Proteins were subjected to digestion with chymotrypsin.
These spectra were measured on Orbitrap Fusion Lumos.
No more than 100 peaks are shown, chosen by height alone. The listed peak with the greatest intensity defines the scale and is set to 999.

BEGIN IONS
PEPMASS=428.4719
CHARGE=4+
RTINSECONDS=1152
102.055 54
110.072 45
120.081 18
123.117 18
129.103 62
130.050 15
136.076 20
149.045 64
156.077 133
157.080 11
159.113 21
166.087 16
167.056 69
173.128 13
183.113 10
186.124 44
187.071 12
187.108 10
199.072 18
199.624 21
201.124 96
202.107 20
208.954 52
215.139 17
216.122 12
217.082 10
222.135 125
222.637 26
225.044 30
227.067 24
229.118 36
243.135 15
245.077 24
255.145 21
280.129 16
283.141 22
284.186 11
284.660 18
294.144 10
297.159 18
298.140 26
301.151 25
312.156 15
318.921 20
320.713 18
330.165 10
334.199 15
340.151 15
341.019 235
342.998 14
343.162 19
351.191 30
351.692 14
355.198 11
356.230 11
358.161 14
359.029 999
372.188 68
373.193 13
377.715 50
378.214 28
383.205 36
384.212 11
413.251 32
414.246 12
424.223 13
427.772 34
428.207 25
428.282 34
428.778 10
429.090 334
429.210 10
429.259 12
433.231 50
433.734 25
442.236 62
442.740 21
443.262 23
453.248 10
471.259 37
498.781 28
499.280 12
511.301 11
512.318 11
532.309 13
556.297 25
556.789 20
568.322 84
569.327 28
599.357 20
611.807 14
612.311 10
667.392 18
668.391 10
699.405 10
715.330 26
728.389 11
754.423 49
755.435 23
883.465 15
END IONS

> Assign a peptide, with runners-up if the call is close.
GKDAVEDLESVGKGAVH (confident)

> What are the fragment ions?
{"156.077": "y1", "568.322": "y6", "372.188": "b4", "442.236": "y9 2+", "102.055": "immonium E", "377.715": "y8 2+", "433.231": "y9-H2O 2+", "754.423": "y8", "110.072": "immonium H", "186.124": "b2", "471.259": "b5", "383.205": "y4", "498.781": "y10 2+", "569.327": "y6 isotope", "378.214": "y8 2+ isotope", "715.330": "b7", "301.151": "b3", "556.297": "y11 2+", "433.734": "y9-H2O 2+ isotope", "443.262": "a5", "283.141": "b3-H2O", "255.145": "y2", "442.740": "y9 2+ isotope", "667.392": "y7", "284.660": "y6 2+", "883.465": "y9", "334.199": "y7 2+", "312.156": "internal LES-H2O", "340.151": "internal EDL-H2O", "358.161": "internal EDL", "611.807": "y12-H2O 2+", "373.193": "b4 isotope", "499.280": "y10 2+ isotope", "356.230": "internal KGAV", "511.301": "y5", "384.212": "y4 isotope", "157.080": "y1 isotope", "612.311": "y12-H2O 2+ isotope", "453.248": "b5-H2O", "330.165": "internal LES", "668.391": "y7 isotope"}

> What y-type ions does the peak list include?
y1, y2, y4, y5, y6, y7, y8, y9, y10 and y11.

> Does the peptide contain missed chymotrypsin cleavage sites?
Missed cleavages: 1; C-terminal to L8.

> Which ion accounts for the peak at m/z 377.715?
That peak, m/z 377.715, is y8 2+: the last 8 residues (SVGKGAVH), charge 2+.